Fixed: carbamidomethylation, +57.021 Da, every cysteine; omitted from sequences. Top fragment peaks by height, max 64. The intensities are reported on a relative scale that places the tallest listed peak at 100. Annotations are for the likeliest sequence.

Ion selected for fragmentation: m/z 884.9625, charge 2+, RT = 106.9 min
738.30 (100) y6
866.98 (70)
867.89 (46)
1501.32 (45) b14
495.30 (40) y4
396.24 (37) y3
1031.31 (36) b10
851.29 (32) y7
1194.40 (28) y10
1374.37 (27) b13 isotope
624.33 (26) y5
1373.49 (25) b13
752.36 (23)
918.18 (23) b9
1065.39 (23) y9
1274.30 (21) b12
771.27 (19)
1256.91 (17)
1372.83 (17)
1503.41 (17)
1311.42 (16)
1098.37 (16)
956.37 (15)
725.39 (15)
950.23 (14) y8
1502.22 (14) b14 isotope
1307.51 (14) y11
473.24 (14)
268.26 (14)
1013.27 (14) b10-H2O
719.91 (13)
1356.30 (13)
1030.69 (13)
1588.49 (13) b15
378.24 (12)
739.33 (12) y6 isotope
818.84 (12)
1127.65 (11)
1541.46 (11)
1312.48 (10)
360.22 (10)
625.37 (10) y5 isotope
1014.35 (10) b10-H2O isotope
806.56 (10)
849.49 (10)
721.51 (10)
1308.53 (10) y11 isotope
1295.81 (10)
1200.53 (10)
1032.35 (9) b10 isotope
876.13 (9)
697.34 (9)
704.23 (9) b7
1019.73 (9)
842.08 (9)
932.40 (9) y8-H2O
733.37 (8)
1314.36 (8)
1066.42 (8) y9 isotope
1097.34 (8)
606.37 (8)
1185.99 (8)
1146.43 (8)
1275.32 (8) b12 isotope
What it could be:
- GGVTFLEDVLNEVQSR(+6.02) | 99%
Modified residues: a heavy SILAC label on R16
Formula: C70[13C]6H123N21O27
Monoisotopic mass: 1767.9099 Da
Error: +0.3 ppm
Share of listed intensity explained: 53%
Backbone bonds with an ion: 11 of 15
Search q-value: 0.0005
Protein: Probable arginine--tRNA ligase, mitochondrial (Rars2, Q3U186)
Organism: Mus musculus
Residues the ladder does not order: G1-F5

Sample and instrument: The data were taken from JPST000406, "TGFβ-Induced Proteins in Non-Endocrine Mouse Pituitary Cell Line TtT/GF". This one is from Mus musculus. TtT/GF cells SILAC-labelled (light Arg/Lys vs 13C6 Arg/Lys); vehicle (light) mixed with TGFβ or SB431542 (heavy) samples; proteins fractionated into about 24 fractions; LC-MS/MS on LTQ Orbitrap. Experimental condition: strain: TtT/GF; material: cultured cells; silac mix: vehicle (light) and SB431542 TGFβ receptor I inhibitor (heavy); fraction: fraction 2. Enzymatic digestion was performed using trypsin. Instrument: LTQ Orbitrap. The fragment scans are low resolution (about ±0.5 m/z).